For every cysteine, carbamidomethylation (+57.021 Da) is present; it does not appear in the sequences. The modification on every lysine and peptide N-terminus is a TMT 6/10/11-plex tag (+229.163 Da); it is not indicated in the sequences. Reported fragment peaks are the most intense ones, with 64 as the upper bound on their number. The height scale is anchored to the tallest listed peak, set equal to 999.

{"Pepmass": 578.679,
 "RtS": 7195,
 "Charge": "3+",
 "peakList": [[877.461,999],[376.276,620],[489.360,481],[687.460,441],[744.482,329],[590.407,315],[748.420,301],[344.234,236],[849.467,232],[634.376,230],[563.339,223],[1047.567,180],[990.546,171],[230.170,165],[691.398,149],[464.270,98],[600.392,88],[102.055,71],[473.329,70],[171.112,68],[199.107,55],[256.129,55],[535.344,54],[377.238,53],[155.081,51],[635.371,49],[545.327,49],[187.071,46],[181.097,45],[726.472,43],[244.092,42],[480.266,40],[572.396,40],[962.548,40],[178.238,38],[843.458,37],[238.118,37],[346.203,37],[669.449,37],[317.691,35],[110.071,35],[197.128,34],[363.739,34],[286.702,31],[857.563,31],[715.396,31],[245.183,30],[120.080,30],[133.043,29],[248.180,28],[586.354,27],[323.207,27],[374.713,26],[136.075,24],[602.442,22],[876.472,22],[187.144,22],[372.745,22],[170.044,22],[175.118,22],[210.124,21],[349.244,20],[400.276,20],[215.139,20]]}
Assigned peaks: 376.276 -> y1 +K, 489.360 -> y2 +L, 245.183 -> y2²⁺, 590.407 -> y3 +T, 687.460 -> y4 +P, 344.234 -> y4²⁺, 744.482 -> y5 +G, 372.745 -> y5²⁺, 857.563 -> y6 +L, 377.238 -> b1 +F, 464.270 -> b2 +S, 563.339 -> b3 +V, 634.376 -> b4 +A, 691.398 -> b5 +G, 748.420 -> b6 +G, 877.461 -> b7 +E, 990.546 -> b8 +L, 1047.567 -> b9 +G, 572.396 -> y3-H2O, 286.702 -> y3-H2O²⁺, 669.449 -> y4-H2O, 726.472 -> y5-H2O, 363.739 -> y5-H2O²⁺, 545.327 -> b3-H2O, 349.244 -> a1, 535.344 -> a3, 849.467 -> a7, 962.548 -> a8, 155.081 -> internal GP, 171.112 -> internal VA, 181.097 -> internal PT-H2O, 187.071 -> internal GE, 187.144 -> internal TL-CO, 197.128 -> internal TL-H2O, 199.107 -> internal PT, 215.139 -> internal TL, 238.118 -> internal GPT-H2O, 244.092 -> internal GGE, 256.129 -> internal GPT, 102.055 -> imm E, 120.080 -> imm F, 230.170 -> tag ion
Leading candidate: FSVAGGELGPTLK
Chance of being right: 99%
Mods: only the fixed ones
Calculated monoisotopic mass: 1733.0129 Da
Protein's organism: Felis catus
Measured neutral mass: 1733.015 Da
Residues whose order the peaks leave open: none

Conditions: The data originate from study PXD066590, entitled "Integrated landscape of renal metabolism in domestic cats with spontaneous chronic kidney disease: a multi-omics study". The sample derives from Felis catus. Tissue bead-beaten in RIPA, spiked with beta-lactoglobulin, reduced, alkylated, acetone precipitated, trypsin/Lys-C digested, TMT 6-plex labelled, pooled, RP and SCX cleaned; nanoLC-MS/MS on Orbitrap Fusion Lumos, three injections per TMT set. Conditions of this sample: material: kidney medulla. The digest was prepared with trypsin. The instrument was Orbitrap Fusion Lumos.